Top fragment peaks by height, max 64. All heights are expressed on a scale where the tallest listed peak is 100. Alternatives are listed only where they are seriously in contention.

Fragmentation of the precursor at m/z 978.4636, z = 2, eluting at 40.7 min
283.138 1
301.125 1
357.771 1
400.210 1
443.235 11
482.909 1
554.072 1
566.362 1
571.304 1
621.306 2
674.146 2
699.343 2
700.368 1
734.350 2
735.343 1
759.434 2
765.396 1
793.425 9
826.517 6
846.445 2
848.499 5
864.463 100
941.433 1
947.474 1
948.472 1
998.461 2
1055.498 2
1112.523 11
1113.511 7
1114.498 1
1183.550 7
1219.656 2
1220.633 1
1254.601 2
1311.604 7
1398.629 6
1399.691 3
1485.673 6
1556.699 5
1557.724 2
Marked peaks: int(GAPG) 283.138, y5 443.235, y7 571.304, y9 699.343, y21-H2O^2 734.350, y26-NH3^2 941.433, y14 998.461, y15 1055.498, y16 1112.523, y17 1183.550, y18 1254.601, y19 1311.604, y20 1398.629, y21 1485.673, y22 1556.699
Call: GTVAAASSGAAGGGGGGAGAGAPGGGR
Probability correct: 90%
Modifications: none
Calculated monoisotopic mass: 1954.9205 Da
Matched intensity: 30%
Bond coverage: 12 of 26
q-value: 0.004
Precursor neutral mass: 1954.913 Da
Stretches of unproven order: G1-A5, G14-A18, G19-A20, G21-A22, P23-R27

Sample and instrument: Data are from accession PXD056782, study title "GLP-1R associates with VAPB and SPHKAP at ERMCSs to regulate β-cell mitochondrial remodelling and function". The sample analysed here came from Rattus norvegicus. Sample conditions: material: beta cell line (insulinoma cells); extract: anti-FLAG co-immunoprecipitate, on-bead tryptic digest. The proteins underwent trypsin digestion. How were the spectra acquired? On Q Exactive, using HCD.